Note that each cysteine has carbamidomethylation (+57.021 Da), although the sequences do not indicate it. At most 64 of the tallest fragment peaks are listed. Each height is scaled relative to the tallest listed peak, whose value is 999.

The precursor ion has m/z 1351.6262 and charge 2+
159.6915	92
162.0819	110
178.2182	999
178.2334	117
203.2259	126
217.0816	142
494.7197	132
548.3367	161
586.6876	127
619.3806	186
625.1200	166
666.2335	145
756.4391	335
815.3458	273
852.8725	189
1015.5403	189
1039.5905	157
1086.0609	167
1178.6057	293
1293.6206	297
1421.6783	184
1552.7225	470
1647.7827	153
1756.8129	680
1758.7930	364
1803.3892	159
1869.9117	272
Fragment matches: b2 217.0816; y5 548.3367; y6 619.3806; y7 756.4391; b8-H2O 815.3458; y9 1015.5403; y10 1178.6057; y11 1293.6206; y12 1421.6783; y13 1552.7225; y15 1756.8129; y16 1869.9117
Peptide call: SEAEDTSLLGFMQDYMQHATKTAK
ID confidence: 0.90
Chemical formula: C115H180N30O41S2 | Intensity explained: 52% | Neutral mass: 2701.238 Da | Specificity: one end was not made by the enzyme | Order not shown by the fragments: S1-E2, A3-L8, G10-F11, M16-Q17, T20-K24

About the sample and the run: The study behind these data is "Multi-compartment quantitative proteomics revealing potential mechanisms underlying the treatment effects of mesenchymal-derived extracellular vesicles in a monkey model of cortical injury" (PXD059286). Species sampled: Macaca mulatta. Conditions of this sample: material: depleted plasma; health: cortical injury of primary motor cortex; time: 14 days after injury (before second infusion). Enzyme used for proteolysis: trypsin. Spectra were acquired by HCD fragmentation; the instrument was Orbitrap Fusion Lumos.